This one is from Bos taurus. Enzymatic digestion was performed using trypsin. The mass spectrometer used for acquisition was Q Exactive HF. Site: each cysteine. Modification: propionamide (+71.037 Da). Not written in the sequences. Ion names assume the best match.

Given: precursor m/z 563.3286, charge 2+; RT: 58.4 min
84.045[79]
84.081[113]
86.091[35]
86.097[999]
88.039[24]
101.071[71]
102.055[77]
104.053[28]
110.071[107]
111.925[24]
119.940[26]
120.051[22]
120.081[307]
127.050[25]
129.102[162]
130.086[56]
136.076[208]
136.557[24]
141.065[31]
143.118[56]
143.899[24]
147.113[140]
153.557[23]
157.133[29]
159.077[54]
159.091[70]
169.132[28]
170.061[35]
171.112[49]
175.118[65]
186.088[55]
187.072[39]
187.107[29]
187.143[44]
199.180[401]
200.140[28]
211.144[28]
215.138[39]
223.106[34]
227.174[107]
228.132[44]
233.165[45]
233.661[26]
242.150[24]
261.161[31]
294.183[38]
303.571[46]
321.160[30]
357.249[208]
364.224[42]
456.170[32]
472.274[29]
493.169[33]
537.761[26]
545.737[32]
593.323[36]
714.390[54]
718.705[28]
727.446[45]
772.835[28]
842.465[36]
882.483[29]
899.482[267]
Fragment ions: 147.113 -> y1 | 357.249 -> y3 | 472.274 -> y4 | 714.390 -> y6 | 842.465 -> y7 | 899.482 -> y8 | 227.174 -> b2 | 129.102 -> y1-H2O | 130.086 -> y1-NH3 | 199.180 -> a2 | 143.118 -> int(LG-CO) | 171.112 -> int(LG) | 186.088 -> int(GQ) | 211.144 -> int(PL) | 84.045 -> E-H2O immonium | 84.081 -> K-NH3 immonium | 86.097 -> L/I immonium | 88.039 -> D immonium | 101.071 -> Q immonium | 102.055 -> E immonium
Peptide matches:
#1 LLGQEIDPLK | 0.99
Modified residues: none; Chemical formula: C51H88N12O16; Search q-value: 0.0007; Neutral mass: 1124.643 Da; Residues the ladder does not order: E5-I6, P8-L9